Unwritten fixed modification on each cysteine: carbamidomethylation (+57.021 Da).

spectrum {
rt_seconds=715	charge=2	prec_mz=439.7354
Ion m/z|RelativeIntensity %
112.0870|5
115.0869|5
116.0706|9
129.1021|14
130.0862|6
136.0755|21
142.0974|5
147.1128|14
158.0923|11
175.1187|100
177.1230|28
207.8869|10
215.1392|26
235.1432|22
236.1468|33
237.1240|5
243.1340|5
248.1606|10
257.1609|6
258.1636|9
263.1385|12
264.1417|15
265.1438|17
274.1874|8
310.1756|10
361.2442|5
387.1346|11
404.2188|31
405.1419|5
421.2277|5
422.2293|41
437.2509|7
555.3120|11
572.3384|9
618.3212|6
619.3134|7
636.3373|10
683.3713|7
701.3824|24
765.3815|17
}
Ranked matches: {"IEQM(+15.99)LTK": "99%"}
Modifications: oxidation on M4; Calculated mass: 877.4579 Da; Matched intensity: 24%; Cleavages seen: 5 of 6
Marked peaks: 147.1128 y1 +K | 248.1606 y2 +T | 361.2442 y3 +L | 636.3373 y5 +QM(+15.99) | 765.3815 y6 +E | 243.1340 b2 +IE | 129.1021 y1-H2O | 130.0862 y1-NH3 | 572.3384 y5-CH4SO | 619.3134 y5-NH3 | 701.3824 y6-CH4SO | 215.1392 a2

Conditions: The proteins underwent trypsin digestion. The fragmentation method was HCD, and the measurements were made on Q Exactive.